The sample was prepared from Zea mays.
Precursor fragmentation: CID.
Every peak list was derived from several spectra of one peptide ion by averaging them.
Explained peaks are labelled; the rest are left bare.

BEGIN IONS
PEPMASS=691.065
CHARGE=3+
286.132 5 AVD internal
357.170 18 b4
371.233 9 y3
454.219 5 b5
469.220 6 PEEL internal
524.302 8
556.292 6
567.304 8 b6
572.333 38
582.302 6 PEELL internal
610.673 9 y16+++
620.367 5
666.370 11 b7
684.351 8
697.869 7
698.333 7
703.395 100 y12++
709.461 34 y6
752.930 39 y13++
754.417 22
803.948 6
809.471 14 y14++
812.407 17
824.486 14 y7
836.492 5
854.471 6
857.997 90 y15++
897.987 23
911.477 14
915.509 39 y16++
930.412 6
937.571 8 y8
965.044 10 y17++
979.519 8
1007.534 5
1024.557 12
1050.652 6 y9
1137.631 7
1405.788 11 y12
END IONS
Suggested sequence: AAVDPIVPEELLDPLKPVR
Confidence in the match: very high
Modifications: none
Molecular formula: C95H159N23O28
Order not shown by the fragments: P8-E10, P14-K16, P17-R19